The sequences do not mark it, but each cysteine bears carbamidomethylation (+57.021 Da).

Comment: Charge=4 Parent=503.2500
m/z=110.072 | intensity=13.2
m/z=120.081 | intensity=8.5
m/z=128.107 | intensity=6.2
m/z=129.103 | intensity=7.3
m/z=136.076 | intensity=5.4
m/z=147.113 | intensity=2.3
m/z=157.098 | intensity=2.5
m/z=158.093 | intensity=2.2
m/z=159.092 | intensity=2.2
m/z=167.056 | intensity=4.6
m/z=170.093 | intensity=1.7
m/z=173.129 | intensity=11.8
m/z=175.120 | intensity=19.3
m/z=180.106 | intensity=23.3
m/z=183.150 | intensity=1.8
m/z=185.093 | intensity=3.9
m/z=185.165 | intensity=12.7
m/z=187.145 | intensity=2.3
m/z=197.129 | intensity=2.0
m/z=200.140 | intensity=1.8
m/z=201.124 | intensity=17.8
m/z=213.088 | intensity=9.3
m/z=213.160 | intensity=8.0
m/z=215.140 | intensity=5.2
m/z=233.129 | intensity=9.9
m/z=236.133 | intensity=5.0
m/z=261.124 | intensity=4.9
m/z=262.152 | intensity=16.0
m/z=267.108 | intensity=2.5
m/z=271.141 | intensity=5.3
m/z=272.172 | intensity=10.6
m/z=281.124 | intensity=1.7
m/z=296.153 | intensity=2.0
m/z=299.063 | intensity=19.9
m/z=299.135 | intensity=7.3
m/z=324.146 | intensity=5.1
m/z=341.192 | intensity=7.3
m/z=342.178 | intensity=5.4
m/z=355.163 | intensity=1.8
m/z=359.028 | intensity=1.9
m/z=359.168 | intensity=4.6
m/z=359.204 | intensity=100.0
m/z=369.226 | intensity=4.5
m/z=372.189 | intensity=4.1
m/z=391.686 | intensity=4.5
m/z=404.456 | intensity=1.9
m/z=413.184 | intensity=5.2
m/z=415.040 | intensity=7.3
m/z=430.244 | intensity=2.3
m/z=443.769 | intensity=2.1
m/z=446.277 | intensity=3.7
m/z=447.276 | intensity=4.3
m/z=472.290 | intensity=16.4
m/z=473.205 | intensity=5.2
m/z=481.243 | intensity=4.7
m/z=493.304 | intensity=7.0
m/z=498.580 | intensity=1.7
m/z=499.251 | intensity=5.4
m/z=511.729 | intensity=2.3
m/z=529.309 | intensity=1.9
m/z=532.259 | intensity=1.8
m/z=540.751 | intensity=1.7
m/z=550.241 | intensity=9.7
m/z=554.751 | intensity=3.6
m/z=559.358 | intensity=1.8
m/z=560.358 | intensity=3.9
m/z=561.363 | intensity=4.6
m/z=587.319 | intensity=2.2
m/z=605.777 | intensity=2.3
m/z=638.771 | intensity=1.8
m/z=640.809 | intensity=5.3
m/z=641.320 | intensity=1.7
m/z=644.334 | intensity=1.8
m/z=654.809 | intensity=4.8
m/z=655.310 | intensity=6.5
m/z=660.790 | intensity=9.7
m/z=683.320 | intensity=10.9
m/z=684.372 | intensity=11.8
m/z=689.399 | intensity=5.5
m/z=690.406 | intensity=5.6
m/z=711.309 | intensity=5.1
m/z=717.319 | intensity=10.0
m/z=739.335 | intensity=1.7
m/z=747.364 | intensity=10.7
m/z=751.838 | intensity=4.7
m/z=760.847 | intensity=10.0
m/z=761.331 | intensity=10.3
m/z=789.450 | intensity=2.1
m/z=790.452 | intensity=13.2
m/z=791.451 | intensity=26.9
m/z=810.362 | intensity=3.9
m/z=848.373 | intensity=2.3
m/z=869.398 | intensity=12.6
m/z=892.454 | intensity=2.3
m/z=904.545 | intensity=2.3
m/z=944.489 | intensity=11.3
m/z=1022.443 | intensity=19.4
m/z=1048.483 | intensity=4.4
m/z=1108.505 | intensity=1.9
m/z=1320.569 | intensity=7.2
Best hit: VTNTTPWEHPYPDLPSR, 0.99
Molecular formula: C91H132N24O28
Calculated monoisotopic mass: 2008.9643 Da
Explained intensity: 52%
Bonds covered: 10 of 16
Observed mass: 2008.971 Da
Peaks accounted for: 175.120 (y1 +R); 262.152 (y2 +S); 359.204 (y3 +P); 180.106 (y3^2); 472.290 (y4 +L); 587.319 (y5 +D); 684.372 (y6 +P); 944.489 (y8 +PY); 747.364 (y12^2); 498.580 (y12^3); 532.259 (y13^3 +T); 201.124 (b2 +VT); 158.093 (y1-NH3); 341.192 (y3-H2O); 342.178 (y3-NH3); 499.251 (b5-H2O); 1048.483 (b9-H2O); 654.809 (b11-H2O^2); 760.847 (b13-H2O^2); 761.331 (b13-NH3^2); 173.129 (a2); 157.098 (internal-PS-CO); 185.093 (internal-PS); 213.088 (internal-PD); 233.129 (internal-PY-CO); 261.124 (internal-PY); 267.108 (internal-EH); 413.184 (internal-PWE); 473.205 (internal-PYPD); 550.241 (internal-PWEH); 810.362 (internal-PWEHPY); 110.072 (immonium H); 136.076 (immonium Y); 159.092 (immonium W); 655.310 (b11-H2O^2 M+1)

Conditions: The origin of the sample is Homo sapiens. Digestion was done with trypsin. How were the ions fragmented? By HCD.